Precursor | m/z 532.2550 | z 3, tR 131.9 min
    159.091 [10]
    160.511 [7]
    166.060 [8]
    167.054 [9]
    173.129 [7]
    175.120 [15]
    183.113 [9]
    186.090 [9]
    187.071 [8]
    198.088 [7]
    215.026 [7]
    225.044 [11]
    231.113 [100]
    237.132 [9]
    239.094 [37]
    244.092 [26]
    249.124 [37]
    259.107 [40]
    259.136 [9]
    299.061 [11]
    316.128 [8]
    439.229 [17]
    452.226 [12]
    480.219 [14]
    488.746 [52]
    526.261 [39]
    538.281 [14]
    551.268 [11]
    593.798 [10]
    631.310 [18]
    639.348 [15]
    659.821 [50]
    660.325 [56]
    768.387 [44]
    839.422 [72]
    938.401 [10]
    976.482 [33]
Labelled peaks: y1+ +R = 175.120 | y3+ +YT = 439.229 | y4+ +S = 526.261 | y5+ +I = 639.348 | y6+ +E = 768.387 | y7+ +A = 839.422 | y8+ +H = 976.482 | y8++ = 488.746 | y9++ +V = 538.281 | y11++ +GE = 631.310 | y12++ +G = 659.821 | y10-H2O++ = 593.798 | b2-H2O+ = 259.107 | b3-H2O+ = 316.128 | b9-H2O+ = 938.401 | a2+ = 249.124 | int(GE) = 187.071 | int(VH) = 237.132 | int(GGE) = 244.092 | y12++ isotope = 660.325
Suggested sequence: EFGGEVHAEISYTR (very high)
Formula: C70H103N19O24; Calculated mass: 1593.7423 Da; Precursor mass error: +0.5 ppm; Matched intensity: 67%; Backbone bonds with an ion: 10 of 13

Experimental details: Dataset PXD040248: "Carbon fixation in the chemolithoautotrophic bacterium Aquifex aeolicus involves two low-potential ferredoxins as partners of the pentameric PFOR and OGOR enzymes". The sample analysed here came from Aquifex aeolicus. Sample details: strain: VF5; material: cells; medium: SME mineral medium with H2/CO2 and thiosulfate; time: late exponential phase; extract: soluble fraction. The protein sample was treated with trypsin for digestion. Fragmentation was carried out by HCD, with Q Exactive as the instrument.